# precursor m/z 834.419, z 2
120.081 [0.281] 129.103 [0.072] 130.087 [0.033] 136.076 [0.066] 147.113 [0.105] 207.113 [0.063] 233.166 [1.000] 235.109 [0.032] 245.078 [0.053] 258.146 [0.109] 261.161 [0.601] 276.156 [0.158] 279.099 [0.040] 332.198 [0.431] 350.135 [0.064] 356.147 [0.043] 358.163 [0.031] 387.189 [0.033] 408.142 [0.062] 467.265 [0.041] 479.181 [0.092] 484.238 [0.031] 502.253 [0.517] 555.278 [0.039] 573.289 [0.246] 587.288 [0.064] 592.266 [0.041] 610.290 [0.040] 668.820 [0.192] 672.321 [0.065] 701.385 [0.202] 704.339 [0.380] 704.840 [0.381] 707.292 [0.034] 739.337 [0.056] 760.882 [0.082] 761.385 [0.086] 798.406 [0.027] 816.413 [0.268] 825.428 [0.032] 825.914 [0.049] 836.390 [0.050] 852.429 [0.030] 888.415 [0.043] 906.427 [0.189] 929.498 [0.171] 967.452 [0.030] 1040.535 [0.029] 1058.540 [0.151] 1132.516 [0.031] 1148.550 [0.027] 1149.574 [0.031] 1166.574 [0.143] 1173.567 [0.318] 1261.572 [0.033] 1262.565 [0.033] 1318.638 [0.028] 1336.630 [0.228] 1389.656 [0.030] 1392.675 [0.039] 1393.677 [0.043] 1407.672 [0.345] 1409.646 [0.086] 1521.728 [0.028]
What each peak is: 120.081 imm(F), 129.103 y1-H2O, 130.087 y1-NH3, 136.076 imm(Y), 147.113 y1, 207.113 internal-AY-CO, 233.166 a2, 235.109 internal-AY, 245.078 internal-DE, 258.146 y2-H2O, 261.161 b2, 276.156 y2, 279.099 internal-YD, 332.198 b3, 350.135 internal-AYD, 356.147 internal-PEE, 358.163 internal-DEI, 387.189 y3-H2O, 408.142 internal-YDE, 479.181 internal-AYDE, 484.238 y4-H2O, 502.253 y4, 555.278 y5-H2O, 573.289 y5, 587.288 y10++, 610.290 b5, 668.820 y11++, 701.385 y6, 704.339 y12++, 704.840 y12++ 13C, 739.337 b6, 760.882 y13++, 761.385 y13++ 13C, 798.406 y7-H2O, 816.413 y7, 929.498 y8, 967.452 b8, 1040.535 y9-H2O, 1058.540 y9, 1166.574 b10, 1173.567 y10, 1336.630 y11, 1389.656 y12-H2O, 1392.675 b12, 1393.677 b12 13C, 1407.672 y12, 1521.728 b13
Match: FIAYDEIDKAPEEK (99%)
Elemental formula: C76H114N16O26; Calculated mass: 1666.8090 Da; Matched intensity: 90%; Cleavages seen: 12 of 13; Taxon: Nitratidesulfovibrio vulgaris; Precursor neutral mass: 1666.823 Da; Order taken from the database: P11-E12

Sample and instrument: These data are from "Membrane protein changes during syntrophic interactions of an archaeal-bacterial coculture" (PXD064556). Organisms in this study: Nitratidesulfovibrio vulgaris str. Hildenborough and Methanococcus maripaludis S2. Conditions of this sample: material: whole cells; medium: CCMA medium, anaerobic, 37 °C; time: stationary phase. The proteins were cleaved with trypsin. Peptides were fragmented with HCD and the spectra were recorded on Orbitrap Exploris 480.